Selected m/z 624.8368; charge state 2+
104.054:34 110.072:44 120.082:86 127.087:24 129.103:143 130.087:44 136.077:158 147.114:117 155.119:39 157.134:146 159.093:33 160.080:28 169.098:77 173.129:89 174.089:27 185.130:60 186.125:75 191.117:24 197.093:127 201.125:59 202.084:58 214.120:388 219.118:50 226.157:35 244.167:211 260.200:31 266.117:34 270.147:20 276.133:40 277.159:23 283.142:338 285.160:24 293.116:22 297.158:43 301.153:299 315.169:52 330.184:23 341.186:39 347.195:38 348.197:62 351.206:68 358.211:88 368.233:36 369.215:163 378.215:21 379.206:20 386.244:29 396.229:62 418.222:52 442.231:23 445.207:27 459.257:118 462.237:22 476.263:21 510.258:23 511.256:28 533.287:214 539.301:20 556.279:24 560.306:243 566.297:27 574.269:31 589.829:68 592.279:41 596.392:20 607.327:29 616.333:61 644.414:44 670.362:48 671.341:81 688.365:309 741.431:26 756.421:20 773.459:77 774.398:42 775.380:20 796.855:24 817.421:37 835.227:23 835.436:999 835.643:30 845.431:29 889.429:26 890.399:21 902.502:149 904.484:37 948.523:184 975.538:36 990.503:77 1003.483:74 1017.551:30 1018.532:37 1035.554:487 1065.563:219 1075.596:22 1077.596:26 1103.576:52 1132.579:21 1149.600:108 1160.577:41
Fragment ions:
- y1, 147.114
- y2, 244.167
- y3, 358.211
- y4, 459.257
- y5, 560.306
- y6, 688.365
- y7, 835.436
- y7²⁺, 418.222
- y8, 948.523
- y9, 1035.554
- y10, 1149.600
- b2, 214.120
- b3, 301.153
- y1-H2O, 129.103
- y1-NH3, 130.087
- y2-H2O, 226.157
- y3-NH3, 341.186
- y4-NH3, 442.231
- y6-H2O, 670.362
- y6-NH3, 671.341
- y7-H2O, 817.421
- y9-H2O, 1017.551
- y9-NH3, 1018.532
- y10-NH3, 1132.579
- y10-H2O²⁺, 566.297
- b2-NH3, 197.093
- b3-H2O, 283.142
- b4-H2O, 396.229
- a2, 186.125
- int(SI-CO), 173.129
- int(NS-CO), 174.089
- int(SI), 201.125
- int(NS), 202.084
- int(NSI-H2O), 297.158
- int(NSI), 315.169
- int(SIF-H2O), 330.184
- int(SIF), 348.197
- int(QTTN), 445.207
- int(NSIF), 462.237
- imm. F, 120.082
Hits:
1) VNSIFQTTNPK	firm, 99%
PTMs: none | Formula: C55H89N15O18 | Explained intensity: 64% | Backbone bonds with an ion: 10 of 10 | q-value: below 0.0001 | Protein match: Pyridine nucleotide-disulfide oxidoreductase (C3Y92_19830, A0A4P6HQF6) | Residues: 631-641 | Measured neutral mass: 1247.659 Da | Stretches of unproven order: none

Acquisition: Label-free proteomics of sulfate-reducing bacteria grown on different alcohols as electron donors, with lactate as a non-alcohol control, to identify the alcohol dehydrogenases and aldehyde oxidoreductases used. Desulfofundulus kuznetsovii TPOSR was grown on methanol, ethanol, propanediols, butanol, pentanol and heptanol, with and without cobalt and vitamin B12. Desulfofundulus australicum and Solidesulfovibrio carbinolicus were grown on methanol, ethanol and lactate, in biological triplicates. The protease here was trypsin. The spectra come from Orbitrap Exploris 480, and fragmentation was by HCD.